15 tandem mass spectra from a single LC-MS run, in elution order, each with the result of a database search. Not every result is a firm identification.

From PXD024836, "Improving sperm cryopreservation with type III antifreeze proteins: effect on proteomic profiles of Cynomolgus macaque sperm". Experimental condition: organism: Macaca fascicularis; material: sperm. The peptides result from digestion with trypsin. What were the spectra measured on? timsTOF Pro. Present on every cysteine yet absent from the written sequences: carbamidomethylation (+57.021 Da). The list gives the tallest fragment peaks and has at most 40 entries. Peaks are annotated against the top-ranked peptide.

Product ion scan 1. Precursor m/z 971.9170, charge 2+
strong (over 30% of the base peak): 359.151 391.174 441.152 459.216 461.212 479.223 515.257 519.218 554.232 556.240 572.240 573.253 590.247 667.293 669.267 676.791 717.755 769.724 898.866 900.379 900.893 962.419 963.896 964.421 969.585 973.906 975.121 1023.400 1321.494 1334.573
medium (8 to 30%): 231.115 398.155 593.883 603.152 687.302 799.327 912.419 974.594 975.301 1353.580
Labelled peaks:
mz,ion
669.267,y5
572.240,b6-H2O
962.419,parent-H2O++
676.791,y11++
554.232,y4
590.247,b6
459.216,b5
1334.573,y11-H2O
1023.400,y8-NH3
391.174,y3
359.151,internal DKD
900.379,y15++
687.302,b7
Peptide matches: {"AASQTMPNTQDKDYEDK isolated at M+1": 0.45, "AASQTMPN[+0.9840]TQDKDYEDK": 0.05}

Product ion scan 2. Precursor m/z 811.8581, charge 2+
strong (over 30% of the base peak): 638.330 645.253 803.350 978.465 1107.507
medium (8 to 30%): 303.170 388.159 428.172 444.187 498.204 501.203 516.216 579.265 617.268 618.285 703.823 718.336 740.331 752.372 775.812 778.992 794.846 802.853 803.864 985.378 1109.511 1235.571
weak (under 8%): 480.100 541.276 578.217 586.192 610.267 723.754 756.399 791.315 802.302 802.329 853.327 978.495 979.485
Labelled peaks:
mz,ion
978.465,y8
645.253,b6
638.330,y5
803.350,parent-NH3++
1107.507,y9
516.216,b5
498.204,b5-H2O
1235.571,y10
752.372,y6
618.285,y10++
802.853,parent-H2O++
388.159,b4
501.203,internal GWQE
541.276,y4
Peptide matches: {"SGGWQEPENPHTQR": 0.99}
Precursor error: -13.4 ppm

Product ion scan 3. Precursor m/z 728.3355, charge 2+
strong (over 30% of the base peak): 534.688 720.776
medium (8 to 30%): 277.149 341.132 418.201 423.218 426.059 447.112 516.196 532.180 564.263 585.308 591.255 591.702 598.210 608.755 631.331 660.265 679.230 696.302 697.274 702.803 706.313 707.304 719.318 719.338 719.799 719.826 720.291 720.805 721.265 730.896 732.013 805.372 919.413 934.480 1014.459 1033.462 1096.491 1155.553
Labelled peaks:
mz,ion
1033.462,b9
719.826,parent-NH3++
919.413,b8
719.338,parent-H2O++
805.372,b7
706.313,b6
423.218,y3
Peptide matches: {"RDFESAVNNFEK": 0.65}

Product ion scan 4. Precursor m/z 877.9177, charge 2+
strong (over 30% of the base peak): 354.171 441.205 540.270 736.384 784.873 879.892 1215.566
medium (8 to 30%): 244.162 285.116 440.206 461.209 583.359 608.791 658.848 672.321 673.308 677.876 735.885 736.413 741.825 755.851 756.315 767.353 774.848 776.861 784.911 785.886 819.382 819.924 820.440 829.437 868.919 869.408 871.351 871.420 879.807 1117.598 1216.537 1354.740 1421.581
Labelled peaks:
mz,ion
784.873,y15++
1215.566,y12
540.270,b5
354.171,internal PQQ
441.205,internal SPQQ
735.885,y15-H3PO4++
1117.598,y12-H3PO4
672.321,y13++
869.408,parent-NH3++
244.162,y2
819.382,y16-H2O++
868.919,parent-H2O++
Peptide matches: {"VSPQQPGPSGS[+79.9663]APQLPK": 0.45, "VSPQQPGPS[+79.9663]GSAPQLPK": 0.20}
The fragments leave the site open.

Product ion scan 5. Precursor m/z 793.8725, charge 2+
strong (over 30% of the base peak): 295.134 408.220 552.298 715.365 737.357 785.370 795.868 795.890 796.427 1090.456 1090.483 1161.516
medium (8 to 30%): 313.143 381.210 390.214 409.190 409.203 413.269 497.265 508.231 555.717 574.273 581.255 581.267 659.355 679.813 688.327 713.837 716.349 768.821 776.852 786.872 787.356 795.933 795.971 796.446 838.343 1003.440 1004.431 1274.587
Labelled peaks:
mz,ion
1161.516,y9
408.220,b4-H2O
1090.483,y8
295.134,b3-H2O
785.370,parent-NH3++
552.298,y4
715.365,y5
1003.440,y7
497.265,b5
679.813,y11-NH3++
313.143,b3
1274.587,y10
581.267,y9++
688.327,y11++
409.203,b4-NH3
Peptide matches: {"NPTLASCQYYLEK": 0.99}
Precursor error: -8.9 ppm

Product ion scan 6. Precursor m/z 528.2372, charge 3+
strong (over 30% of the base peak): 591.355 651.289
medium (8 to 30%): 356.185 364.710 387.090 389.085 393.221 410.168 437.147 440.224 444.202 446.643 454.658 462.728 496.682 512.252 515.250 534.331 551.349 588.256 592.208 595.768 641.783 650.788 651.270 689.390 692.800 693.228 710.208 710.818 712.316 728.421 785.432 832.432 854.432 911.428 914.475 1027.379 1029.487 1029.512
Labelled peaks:
mz,ion
591.355,y5
914.475,y8
785.432,y7
515.250,y9++
728.421,y6
1029.512,y9
534.331,y4
393.221,y7++
364.710,y6++
496.682,b8++
Peptide matches: {"YFT[-18.0106]CDEGHGIFVR": 0.80}

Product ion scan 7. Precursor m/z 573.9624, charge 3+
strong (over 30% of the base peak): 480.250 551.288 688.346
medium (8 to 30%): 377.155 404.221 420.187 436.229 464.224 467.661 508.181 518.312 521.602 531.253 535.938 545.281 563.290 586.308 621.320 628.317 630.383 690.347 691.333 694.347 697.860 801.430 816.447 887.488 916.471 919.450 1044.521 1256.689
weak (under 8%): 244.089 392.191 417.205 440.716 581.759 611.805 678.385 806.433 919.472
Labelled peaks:
mz,ion
551.288,y5
480.250,y4
688.346,y6
563.290,b5
436.229,a4
464.224,b4
801.430,y7
545.281,b5-H2O
1044.521,y9
1256.689,y11
611.805,b11-H2O++
244.089,internal EN
919.472,b8
392.191,y3-NH3
Peptide matches: {"PQTHVIENLHAAAYR": 0.99}
Precursor error: -11.5 ppm

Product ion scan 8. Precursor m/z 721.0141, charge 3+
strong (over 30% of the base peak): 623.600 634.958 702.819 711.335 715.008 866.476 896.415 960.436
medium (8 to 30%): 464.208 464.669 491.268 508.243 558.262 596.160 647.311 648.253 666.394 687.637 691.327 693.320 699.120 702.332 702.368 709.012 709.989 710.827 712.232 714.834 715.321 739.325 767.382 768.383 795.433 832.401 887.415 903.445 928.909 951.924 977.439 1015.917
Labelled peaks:
mz,ion
715.008,parent-H2O+++
960.436,y15++
896.415,y14++
866.476,y7
508.243,internal ELQH
887.415,y14-H2O++
951.924,y15-NH3++
710.827,y11++
666.394,y5
702.332,y11-NH3++
767.382,y12++
739.325,b12-H2O++
928.909,b15-NH3++
795.433,y6
Peptide matches: {"QLQEELQCHEAELQHLR": 0.85}
Precursor error: -8.2 ppm

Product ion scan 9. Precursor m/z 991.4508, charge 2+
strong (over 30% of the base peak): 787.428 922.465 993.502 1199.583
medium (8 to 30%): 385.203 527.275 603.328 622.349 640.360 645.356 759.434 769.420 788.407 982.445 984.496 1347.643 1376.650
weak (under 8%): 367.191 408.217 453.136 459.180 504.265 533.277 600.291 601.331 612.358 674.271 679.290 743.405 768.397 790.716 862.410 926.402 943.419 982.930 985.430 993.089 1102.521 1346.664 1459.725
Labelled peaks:
mz,ion
603.328,y5
982.445,parent-H2O++
1376.650,y12
504.265,y4
459.180,b5
982.930,parent-NH3++
Peptide matches: {"SAGNEFTQDQMGIVEDIK": 0.60}

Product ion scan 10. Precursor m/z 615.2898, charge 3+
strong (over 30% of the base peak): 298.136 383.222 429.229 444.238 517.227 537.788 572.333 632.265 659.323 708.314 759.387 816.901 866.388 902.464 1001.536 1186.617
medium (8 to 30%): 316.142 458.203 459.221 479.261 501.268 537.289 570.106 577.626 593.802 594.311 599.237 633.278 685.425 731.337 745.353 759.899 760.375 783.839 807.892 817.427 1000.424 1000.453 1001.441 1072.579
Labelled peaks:
mz,ion
902.464,y8-H3PO4
572.333,y5-H3PO4
759.387,y14-H3PO4++
444.238,y4-H3PO4
298.136,b3-H2O
816.901,y15-H3PO4++
1001.536,y9-H3PO4
708.314,y12++
429.229,b4
1186.617,y11-H3PO4
1072.579,y10-H3PO4
501.268,y9-H3PO4++
745.353,b7
685.425,y6-H3PO4
1000.453,y8
Peptide matches: {"IDSLMNAVGCLKS[+79.9663]EVK": 0.95}
Precursor error: -7.9 ppm

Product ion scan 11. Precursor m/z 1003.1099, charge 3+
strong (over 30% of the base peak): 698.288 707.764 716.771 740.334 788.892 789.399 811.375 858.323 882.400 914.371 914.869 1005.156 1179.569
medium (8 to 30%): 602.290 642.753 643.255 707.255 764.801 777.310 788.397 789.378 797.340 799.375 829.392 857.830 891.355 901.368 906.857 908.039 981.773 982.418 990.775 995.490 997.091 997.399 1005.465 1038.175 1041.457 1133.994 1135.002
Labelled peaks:
mz,ion
914.869,b16++ isotope
1179.569,y11
914.371,b16++
811.375,y7
789.399,y15++ 2nd isotope
740.334,y6
698.288,b6
882.400,y8
788.892,y15++ isotope
707.764,b12-NH3++
797.340,b7
1133.994,b21++
643.255,b11++ isotope
997.399,b18-H2O++
997.091,parent-NH3+++
857.830,b15++
707.255,b12-H2O++
642.753,b11++
995.490,y9
764.801,b13++
788.397,y15++
Peptide matches: {"SHCLAEVENDEM[+15.9949]PADLPSLAADYVESK isolated at M+1": 0.85, "SHCLAEVEN[+0.9840]DEM[+15.9949]PADLPSLAADYVESK": 0.05}
Deamidation and a 13C precursor both add about 1 Da.

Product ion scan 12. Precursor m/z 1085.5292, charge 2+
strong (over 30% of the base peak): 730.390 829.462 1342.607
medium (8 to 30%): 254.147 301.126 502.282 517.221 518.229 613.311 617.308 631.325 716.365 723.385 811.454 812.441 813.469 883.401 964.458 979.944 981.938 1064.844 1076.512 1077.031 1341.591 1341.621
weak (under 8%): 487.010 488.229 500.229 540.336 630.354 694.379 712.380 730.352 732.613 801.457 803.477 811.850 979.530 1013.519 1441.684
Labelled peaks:
mz,ion
829.462,b8
730.390,b7
631.325,b6
811.454,b8-H2O
1076.512,parent-H2O++
502.282,b5
1341.621,y12
1077.031,parent-NH3++
613.311,b6-H2O
979.530,b10-H2O
712.380,b7-H2O
Peptide matches: {"IVSTTEVVPALDDLNSHVTC": 0.60}

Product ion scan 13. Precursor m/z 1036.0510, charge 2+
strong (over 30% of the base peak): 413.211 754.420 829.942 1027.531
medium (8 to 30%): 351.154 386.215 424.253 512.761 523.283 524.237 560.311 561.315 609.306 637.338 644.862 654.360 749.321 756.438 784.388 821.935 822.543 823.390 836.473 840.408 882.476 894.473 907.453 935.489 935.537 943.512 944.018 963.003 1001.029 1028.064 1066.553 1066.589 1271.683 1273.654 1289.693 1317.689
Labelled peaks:
mz,ion
754.420,y6
413.211,b4
829.942,y14++
1027.531,parent-NH3++
963.003,b17++
944.018,y16++ isotope
1317.689,b12
654.360,b6
524.237,b5-NH3
644.862,y11++
637.338,b6-NH3
943.512,y16++
840.408,b8
1271.683,y11-NH3
1289.693,a12
560.311,y4
823.390,b8-NH3
935.489,b9-H2O
1066.589,b10
Peptide matches: {"ANQVQIEGLINHPPWNLK": 0.99}
Precursor error: -6.6 ppm

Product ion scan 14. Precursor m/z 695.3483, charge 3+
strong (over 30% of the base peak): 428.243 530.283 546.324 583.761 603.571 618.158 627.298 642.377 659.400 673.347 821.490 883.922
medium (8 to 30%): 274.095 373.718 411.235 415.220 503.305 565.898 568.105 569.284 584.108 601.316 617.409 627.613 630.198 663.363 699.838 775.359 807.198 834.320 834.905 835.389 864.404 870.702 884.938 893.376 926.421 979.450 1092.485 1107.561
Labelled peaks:
mz,ion
659.400,y5
546.324,y4
642.377,y5-NH3
428.243,b5
864.404,b9
1107.561,y9
415.220,y3-H2O
Peptide matches: {"LGGSLADSYLDEGFLLDKK[+43.0058]": 0.30, "LGGSLADSYLDEGFLLDK[+43.0058]K": 0.10}
The fragments leave the site open.

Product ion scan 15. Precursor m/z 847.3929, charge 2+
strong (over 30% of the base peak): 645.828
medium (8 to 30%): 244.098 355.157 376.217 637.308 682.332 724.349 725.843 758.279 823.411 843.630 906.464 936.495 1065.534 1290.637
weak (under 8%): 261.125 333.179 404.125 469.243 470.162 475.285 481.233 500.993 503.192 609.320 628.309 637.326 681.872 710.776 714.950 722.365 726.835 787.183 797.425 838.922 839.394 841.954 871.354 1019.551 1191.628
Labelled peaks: none made
Peptide matches: not identified